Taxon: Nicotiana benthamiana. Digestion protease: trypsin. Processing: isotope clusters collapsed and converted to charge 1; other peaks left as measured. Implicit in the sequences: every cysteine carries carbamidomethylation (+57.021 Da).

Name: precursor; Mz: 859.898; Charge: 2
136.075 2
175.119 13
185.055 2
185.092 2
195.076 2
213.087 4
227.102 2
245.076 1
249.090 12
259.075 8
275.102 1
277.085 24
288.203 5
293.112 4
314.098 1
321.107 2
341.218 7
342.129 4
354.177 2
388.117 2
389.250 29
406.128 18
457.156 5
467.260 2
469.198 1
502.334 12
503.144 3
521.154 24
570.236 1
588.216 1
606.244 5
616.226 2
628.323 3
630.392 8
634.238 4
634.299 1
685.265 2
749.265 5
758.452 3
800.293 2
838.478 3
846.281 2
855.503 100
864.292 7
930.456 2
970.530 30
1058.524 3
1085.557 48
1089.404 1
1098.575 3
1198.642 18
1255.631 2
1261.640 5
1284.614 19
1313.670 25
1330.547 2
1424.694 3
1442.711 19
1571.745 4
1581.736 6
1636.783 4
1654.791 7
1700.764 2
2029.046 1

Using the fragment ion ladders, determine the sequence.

Precursor record: m/z 859.898 | charge 2+ | neutral mass 1717.781 Da.

The y ladder begins at 19.018 (water plus a proton) and is read from the C-terminus:
y1 175.119: +156.101 = R
y2 288.203: +113.084 = L/I
y3 389.250: +101.047 = T
y4 502.334: +113.084 = L/I
y5 630.392: +128.058 = Q
y6 758.452: +128.060 = Q
y7 855.503: +97.051 = P
y8 970.530: +115.027 = D
y9 1085.557: +115.027 = D
y10 1198.642: +113.085 = L/I
y11 1313.670: +115.028 = D
y12 1442.711: +129.041 = E
y13 1571.745: +129.034 = E
Remaining mass between the last y ion and MH+: 147.04 = M(+15.99)

Start at 1.007 (a proton) and follow the b series from the N-terminus:
b2 277.085: +276.078 = perhaps E + M(+15.99) (order unknown)
b3 406.128: +129.043 = E
b4 521.154: +115.026 = D
b5 634.238: +113.084 = L/I
b6 749.265: +115.027 = D
b7 864.292: +115.027 = D
b9 1089.404: +225.112 = perhaps P + Q (order unknown)
b11 1330.547: +241.143 = perhaps L/I + Q (order unknown)
Last b -> MH+ - H2O (whole peptide): 370.23 = a stretch of undetermined residues

The matching sequence is M(ox)EEDLDDPQQITIR, which has a calculated mass of 1717.783 Da. The steps do not tell L from I, so the letters chosen there are not shown by the ladders.

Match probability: 0.99
Fragment matches:
y1+ 175.119
b2-CH4SO+ 213.087
int. ED 245.076
a2+ 249.090
b2-H2O+ 259.075
b2+ 277.085
y2+ 288.203
b3-CH4SO+ 342.129
int. PQQ 354.177
b3-H2O+ 388.117
y3+ 389.250
b3+ 406.128
b4-CH4SO+ 457.156
int. PQQI 467.260
y4+ 502.334
b4-H2O+ 503.144
b4+ 521.154
b5-CH4SO+ 570.236
a5+ 606.244
b5-H2O+ 616.226
y5+ 630.392
b5+ 634.238
b6-CH4SO+ 685.265
b6+ 749.265
y6+ 758.452
b7-CH4SO+ 800.293
y7-NH3+ 838.478
b7-H2O+ 846.281
y7+ 855.503
b7+ 864.292
y8+ 970.530
y9+ 1085.557
b9+ 1089.404
y10+ 1198.642
y11+ 1313.670
b11+ 1330.547
y12-H2O+ 1424.694
y12+ 1442.711
y13+ 1571.745